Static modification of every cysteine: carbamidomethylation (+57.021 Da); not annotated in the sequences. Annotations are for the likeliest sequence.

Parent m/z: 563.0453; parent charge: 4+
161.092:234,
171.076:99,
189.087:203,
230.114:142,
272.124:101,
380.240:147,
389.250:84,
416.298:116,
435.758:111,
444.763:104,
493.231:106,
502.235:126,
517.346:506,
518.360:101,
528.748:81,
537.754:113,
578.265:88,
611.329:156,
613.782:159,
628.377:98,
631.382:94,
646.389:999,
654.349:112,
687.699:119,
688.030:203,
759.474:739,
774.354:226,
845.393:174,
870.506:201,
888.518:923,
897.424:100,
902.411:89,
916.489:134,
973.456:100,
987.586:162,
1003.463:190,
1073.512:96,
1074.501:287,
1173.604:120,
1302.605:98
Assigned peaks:
y3: 416.298
y4: 517.346
y5: 646.389
y6: 759.474
y6^2+: 380.240
y7: 888.518
y7^2+: 444.763
y8: 987.586
y16^2+: 916.489
y16^3+: 611.329
y18^3+: 687.699
b2: 189.087
y5-18: 628.377
y7-18: 870.506
y7-18^2+: 435.758
b2-18: 171.076
b3-18: 272.124
a2: 161.092
internal TQ: 230.114
y18^3+ isotope: 688.030
Candidate: STTQANRMSVDAVEIETLRK
Certainty: high
Modifications: none | Monoisotopic mass: 2248.1481 Da | Error: +1.8 ppm | Backbone bonds with an ion: 8 of 19 | Source protein: General transcription factor II-I (GTF2I, P78347) | Residues whose order the peaks leave open: S1-T2, T3-Q4, A5-A12, L18-K20

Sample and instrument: Biological source: Homo sapiens. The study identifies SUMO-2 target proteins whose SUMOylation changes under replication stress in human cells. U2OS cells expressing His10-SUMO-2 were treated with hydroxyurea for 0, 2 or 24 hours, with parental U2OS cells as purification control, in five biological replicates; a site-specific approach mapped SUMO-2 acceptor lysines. The sample: strain: U2OS; treatment: hydroxyurea; time: 24 h; extract: His10-SUMO-2 conjugate purification (denaturing). Protein digestion was performed with trypsin. The fragmentation method was HCD.